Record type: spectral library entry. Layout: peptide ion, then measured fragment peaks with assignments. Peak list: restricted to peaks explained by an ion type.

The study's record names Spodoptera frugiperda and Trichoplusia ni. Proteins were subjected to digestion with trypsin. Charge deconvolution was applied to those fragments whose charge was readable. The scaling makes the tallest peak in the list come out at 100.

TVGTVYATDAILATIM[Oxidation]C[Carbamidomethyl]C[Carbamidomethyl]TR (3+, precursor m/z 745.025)
136.076	30	imm(Y)
173.129	100	a2
175.119	25	y1
183.113	6	b2-H2O
201.124	43	b2
240.134	12	b3-H2O
258.145	13	b3
288.118	7	int ATD
341.180	9	b4-H2O
359.156	6	int ATDA
359.194	5	b4
436.200	6	y3
440.250	11	b5-H2O
596.228	21	y4
679.265	30	y5-CH4SO
743.261	31	y5
792.349	18	y6-CH4SO
856.350	8	y6
893.396	34	y7-CH4SO
908.441	5	b9
957.388	13	y7
961.465	18	b10-H2O
964.434	48	y8-CH4SO
979.481	5	b10
1028.431	23	y8
1074.545	8	b11-H2O
1077.520	27	y9-CH4SO
1141.521	13	y9
Confidence: confident

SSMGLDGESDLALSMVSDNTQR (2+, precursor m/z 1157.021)
175.119	39	y1
286.141	16	int GLD
288.101	11	b3-H2O
303.177	5	y2
363.132	21	b4
404.222	12	y3
417.180	14	int MGLD
448.222	11	a5
458.206	4	b5-H2O
476.219	4	b5
518.268	51	y4
633.292	10	y5
720.324	69	y6
819.395	26	y7
950.436	40	y8
1037.468	100	y9
1150.552	64	y10
1221.587	79	y11
1334.673	35	y12
1449.709	5	y13
1536.719	19	y14
1837.820	11	y17
Confidence: confident

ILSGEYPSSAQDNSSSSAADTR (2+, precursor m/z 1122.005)
136.076	10	imm(Y)
145.061	6	int SG
157.097	2	int PS-CO
158.092	1	y1-NH3
175.119	6	y1
185.092	3	int PS
187.072	3	int GE
199.181	13	a2
201.123	3	int LS
227.175	10	b2
233.128	1	int YP-CO
246.109	2	int SSA
254.113	4	int PSS-H2O
256.093	2	int SGE-H2O
259.140	2	y2-NH3
261.123	2	int YP
272.124	2	int PSS
274.103	27	int SGE
276.167	74	y2
293.113	7	int EY
314.207	4	b3
350.134	8	int GEY
387.187	17	int LSGE
391.198	6	y3
437.167	17	int SGEY
462.228	8	y4
471.218	4	int PSSAQ
472.278	4	a5
482.261	4	b5-H2O
500.271	6	b5
533.267	4	y5
586.247	5	int PSSAQD
620.300	6	y6
635.341	5	a6
645.326	4	b6-H2O
663.335	4	b6
707.332	6	y7
781.839	2	y16-H2O^2
782.334	3	y16-NH3^2
794.365	10	y8
881.394	10	y9
978.413	2	y10-NH3
995.438	23	y10
1110.464	14	y11
1220.523	1	y12-H2O
1221.505	3	y12-NH3
1238.524	13	y12
1309.561	14	y13
1378.577	2	y14-H2O
1396.590	12	y14
1483.625	11	y15
1562.669	4	y16-H2O
1563.659	5	y16-NH3
1580.677	100	y16
1725.726	4	y17-H2O
1743.739	17	y17
1929.805	1	y19
2016.846	2	y20
Confidence: confident

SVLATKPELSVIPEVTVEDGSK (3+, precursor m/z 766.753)
129.102	17	y1-H2O
130.087	3	y1-NH3
147.113	7	y1
159.113	28	a2
187.108	23	b2
282.179	5	b3-H2O
291.166	15	y3
300.190	13	b3
326.171	18	int PEV
340.186	9	int PEL
371.229	6	b4
406.195	10	y4
427.220	9	int PELS
454.268	6	b5-H2O
472.277	7	b5
517.225	5	y5-H2O
526.287	7	int PELSV
535.235	14	y5
600.373	3	b6
634.303	10	y6
639.375	4	int PELSVI
735.350	23	y7
808.458	3	b8-H2O
826.470	3	b8
834.420	25	y8
921.549	3	b9-H2O
939.555	7	b9
963.462	13	y9
1008.573	20	b10-H2O
1026.585	9	b10
1042.503	6	y10-H2O
1060.516	100	y10
1107.644	7	b11-H2O
1125.656	12	b11
1173.601	4	y11
Confidence: confident